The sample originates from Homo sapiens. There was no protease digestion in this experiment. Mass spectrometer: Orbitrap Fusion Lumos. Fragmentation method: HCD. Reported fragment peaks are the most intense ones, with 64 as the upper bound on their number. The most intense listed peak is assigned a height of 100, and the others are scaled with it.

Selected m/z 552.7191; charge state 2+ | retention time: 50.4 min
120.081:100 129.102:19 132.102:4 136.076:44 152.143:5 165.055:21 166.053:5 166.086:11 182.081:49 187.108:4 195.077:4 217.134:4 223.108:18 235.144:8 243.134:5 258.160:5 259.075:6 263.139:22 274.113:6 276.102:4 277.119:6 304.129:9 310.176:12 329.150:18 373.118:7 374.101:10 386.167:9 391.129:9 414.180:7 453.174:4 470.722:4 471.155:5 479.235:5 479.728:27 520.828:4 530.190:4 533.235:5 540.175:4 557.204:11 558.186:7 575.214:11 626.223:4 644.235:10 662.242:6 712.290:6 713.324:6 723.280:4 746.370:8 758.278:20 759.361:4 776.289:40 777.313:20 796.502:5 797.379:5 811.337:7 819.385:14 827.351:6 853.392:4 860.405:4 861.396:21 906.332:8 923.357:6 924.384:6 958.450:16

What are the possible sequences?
{"QM(ox)DPSSNFY": "99%"}

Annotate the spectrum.
imm. F 120.081 | imm. Y 136.076 | y1 182.081 | b2-NH3 259.075 | b2 276.102 | y2 329.150 | b3-H2O 373.118 | b3-NH3 374.101 | internal-PSSN 386.167 | b3 391.129 | b4-NH3 471.155 | internal-PSSNF 533.235 | b5-H2O 557.204 | b5-NH3 558.186 | b5 575.214 | b6-H2O 644.235 | b6 662.242 | b7-CH4SO 712.290 | b7-H2O 758.278 | b7 776.289 | b8-NH3 906.332 | b8 923.357

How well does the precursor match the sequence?
m/z (calc) = 552.7188; error = +0.6 ppm.

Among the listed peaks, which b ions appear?
b2, b3, b5, b6, b7 and b8.